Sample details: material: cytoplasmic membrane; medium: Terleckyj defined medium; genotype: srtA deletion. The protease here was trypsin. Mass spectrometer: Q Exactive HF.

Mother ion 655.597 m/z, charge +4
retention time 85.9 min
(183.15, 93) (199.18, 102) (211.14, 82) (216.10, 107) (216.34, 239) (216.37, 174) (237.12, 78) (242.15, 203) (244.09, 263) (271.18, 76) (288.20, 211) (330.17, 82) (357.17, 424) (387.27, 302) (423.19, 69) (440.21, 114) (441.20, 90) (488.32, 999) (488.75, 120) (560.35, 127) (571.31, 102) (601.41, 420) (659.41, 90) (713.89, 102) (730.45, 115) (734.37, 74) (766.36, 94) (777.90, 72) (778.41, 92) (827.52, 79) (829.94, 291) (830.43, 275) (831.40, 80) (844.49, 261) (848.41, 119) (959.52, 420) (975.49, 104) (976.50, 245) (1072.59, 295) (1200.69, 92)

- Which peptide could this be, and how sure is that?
  IQDLTYNLSQQDKIDNELTVIR
Match confidence: confident

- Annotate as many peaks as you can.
  int SQ	216.10
b2+	242.15
int QD	244.09
y2-NH3+	271.18
y2+	288.20
int DLT	330.17
b3+	357.17
y3+	387.27
y4+	488.32
b5+	571.31
y5+	601.41
y12-NH3++	713.89
y6+	730.45
b6+	734.37
y13-NH3++	777.90
y13-NH3++ isotope	778.41
y14++	829.94
b7-NH3+	831.40
y7+	844.49
b7+	848.41
y8+	959.52
y9+	1072.59
y10+	1200.69

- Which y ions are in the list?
  y2, y3, y4, y5, y6, y7, y8, y9, y10 and y14.

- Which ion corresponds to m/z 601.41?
  m/z 601.41 represents y5+, namely the last 5 residues (LTVIR), charge 1+.

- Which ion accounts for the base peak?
  m/z 488.32 represents y4+, namely the last 4 residues (TVIR), charge 1+.